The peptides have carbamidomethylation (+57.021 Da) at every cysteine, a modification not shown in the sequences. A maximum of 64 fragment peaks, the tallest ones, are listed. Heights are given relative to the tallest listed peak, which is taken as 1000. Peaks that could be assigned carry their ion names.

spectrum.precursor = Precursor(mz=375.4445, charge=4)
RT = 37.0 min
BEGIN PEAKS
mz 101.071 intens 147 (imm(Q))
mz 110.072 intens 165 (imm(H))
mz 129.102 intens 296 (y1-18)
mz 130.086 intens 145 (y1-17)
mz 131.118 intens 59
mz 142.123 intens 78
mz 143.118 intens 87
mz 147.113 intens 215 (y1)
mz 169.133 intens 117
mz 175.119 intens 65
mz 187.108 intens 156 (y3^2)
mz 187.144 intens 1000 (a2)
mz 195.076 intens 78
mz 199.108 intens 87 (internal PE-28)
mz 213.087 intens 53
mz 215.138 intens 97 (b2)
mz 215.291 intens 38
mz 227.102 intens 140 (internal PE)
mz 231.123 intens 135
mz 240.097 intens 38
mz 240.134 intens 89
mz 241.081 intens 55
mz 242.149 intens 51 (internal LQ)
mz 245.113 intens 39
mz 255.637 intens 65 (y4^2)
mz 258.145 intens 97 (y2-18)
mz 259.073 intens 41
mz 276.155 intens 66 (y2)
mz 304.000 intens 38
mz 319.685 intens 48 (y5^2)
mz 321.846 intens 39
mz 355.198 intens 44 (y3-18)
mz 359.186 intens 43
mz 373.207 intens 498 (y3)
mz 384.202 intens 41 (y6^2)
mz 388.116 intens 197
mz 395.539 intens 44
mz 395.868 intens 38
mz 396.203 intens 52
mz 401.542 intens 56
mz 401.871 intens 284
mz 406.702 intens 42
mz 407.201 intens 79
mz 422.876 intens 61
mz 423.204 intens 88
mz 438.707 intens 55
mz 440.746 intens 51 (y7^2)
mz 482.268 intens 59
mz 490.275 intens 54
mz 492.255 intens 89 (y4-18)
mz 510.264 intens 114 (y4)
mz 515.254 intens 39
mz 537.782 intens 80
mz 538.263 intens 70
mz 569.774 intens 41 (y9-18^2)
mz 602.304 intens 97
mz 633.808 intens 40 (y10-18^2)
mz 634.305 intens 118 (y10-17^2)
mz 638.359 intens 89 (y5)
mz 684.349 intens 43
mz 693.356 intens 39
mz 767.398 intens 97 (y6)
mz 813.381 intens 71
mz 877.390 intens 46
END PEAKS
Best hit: TLQEM(+15.99)LEKHPEK
Match confidence: 99%
Modifications: oxidation on M5
Formula: C64H107N17O22S
Monoisotopic mass: 1497.7497 Da
Share of listed intensity explained: 60%
Cleavages seen: 8 of 11
Source protein: Large ribosomal subunit protein uL13 (rplM, A0AAI8QGS1)
Position in protein: 89-100
Measured neutral mass: 1497.749 Da

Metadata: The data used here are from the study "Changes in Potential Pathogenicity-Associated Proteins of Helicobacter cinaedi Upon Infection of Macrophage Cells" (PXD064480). Source species: Helicobacter cinaedi CCUG 18818 = ATCC BAA-847. Enzymatic digestion was performed using trypsin. For these measurements the instrument was Q Exactive HF.